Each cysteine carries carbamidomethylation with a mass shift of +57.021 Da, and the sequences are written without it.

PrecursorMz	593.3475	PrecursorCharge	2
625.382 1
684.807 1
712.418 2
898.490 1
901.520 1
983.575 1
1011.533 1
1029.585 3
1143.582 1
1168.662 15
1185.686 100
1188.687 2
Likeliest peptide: RQIQVSWLR 90%
Mods: none
Elemental formula: C53H88N18O13
Bonds covered: 5 of 8
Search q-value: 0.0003
Protein: Immunoglobulin heavy constant mu (IGHM, P01871)
Neutral mass: 1184.680 Da
Specificity: one end was not made by the enzyme
Order taken from the database: I3-V5, L8-R9
Fragment ions:
625.382 1 b5
684.807 1 unknown
712.418 2 b6
898.490 1 b7
901.520 1 y7
983.575 1 unknown
1011.533 1 unknown
1029.585 3 y8
1143.582 1 unknown
1168.662 15 unknown
1185.686 100 precursor
1188.687 2 unknown

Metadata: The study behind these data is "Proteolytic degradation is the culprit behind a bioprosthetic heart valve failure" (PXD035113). The material is from Homo sapiens. Protein digestion was performed with trypsin. These spectra were measured on maXis.